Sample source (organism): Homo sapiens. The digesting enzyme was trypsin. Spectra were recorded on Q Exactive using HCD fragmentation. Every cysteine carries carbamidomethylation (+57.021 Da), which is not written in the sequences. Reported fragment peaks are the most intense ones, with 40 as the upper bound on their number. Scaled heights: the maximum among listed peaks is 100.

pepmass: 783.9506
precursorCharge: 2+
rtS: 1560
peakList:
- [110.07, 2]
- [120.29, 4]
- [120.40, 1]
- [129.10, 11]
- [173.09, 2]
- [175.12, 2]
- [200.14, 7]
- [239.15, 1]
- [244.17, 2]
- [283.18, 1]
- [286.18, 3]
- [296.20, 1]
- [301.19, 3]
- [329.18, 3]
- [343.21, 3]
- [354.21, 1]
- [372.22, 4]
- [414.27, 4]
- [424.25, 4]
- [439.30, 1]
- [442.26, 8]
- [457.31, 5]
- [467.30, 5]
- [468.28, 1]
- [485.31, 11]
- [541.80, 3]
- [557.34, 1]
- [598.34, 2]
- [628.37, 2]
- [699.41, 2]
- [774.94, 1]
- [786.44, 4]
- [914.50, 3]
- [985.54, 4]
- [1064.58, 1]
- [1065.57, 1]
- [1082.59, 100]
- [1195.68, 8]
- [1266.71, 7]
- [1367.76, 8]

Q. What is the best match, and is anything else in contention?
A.
1) AKTALPAQSAATLPAR - 99%

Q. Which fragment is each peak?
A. internal TA 173.09; y1 175.12; b2 200.14; b3-H2O 283.18; internal TAL 286.18; b3 301.19; y3 343.21; b4-H2O 354.21; b4 372.22; internal KTAL 414.27; a5 457.31; b5-H2O 467.30; b5-NH3 468.28; b5 485.31; y11(2+) 541.80; y5 557.34; y12(2+) 598.34; y6 628.37; y7 699.41; prec-H2O(2+) 774.94; y8 786.44; y9 914.50; y10 985.54; y11-H2O 1064.58; y11-NH3 1065.57; y11 1082.59; y12 1195.68; y13 1266.71; y14 1367.76

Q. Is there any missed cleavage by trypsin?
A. Uncut after K2; total 1.